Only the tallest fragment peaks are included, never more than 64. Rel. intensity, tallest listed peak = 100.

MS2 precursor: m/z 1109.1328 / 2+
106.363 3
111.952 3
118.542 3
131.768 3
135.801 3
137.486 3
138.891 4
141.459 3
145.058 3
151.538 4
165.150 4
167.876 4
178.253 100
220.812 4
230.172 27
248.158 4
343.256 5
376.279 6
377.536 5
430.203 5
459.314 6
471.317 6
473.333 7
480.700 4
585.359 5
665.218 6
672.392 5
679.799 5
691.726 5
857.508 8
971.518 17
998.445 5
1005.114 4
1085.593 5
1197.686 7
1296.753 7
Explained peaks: 376.279 = y1 | 343.256 = b1 | 471.317 = b3 | 585.359 = b4 | 672.392 = b5 | 971.518 = b8 | 1197.686 = b10 | 1296.753 = b11 | 459.314 = y2-CH4SO | 857.508 = y6-CH4SO | 230.172 = cleaved tag
Top hit: (tmt)-IGANSGQNILVGINNM(ox)K(tmt)
Probability: 0.99
Mods: a TMT 6/10/11-plex tag on the N-terminus, oxidation on M16 and a TMT 6/10/11-plex tag on K17
Molecular formula: C89[13C]8H167N25[15N]2O29S
Bonds covered: 8 of 16
Organism: Desulfitobacterium hafniense
Observed mass: 2216.251 Da
Specificity: one end was not made by the enzyme
Order not fixed by the main ion series: G2-A3, G6-N8, G12-M16

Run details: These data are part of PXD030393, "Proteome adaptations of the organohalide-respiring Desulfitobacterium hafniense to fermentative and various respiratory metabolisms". Sample species: Desulfitobacterium hafniense DCB-2. Conditions of this sample: strain: DCB-2; material: cells; extract: OFF-Gel peptide fraction; fraction: 12. Protease used: trypsin. Fragmentation: HCD; instrument: Orbitrap Fusion Lumos.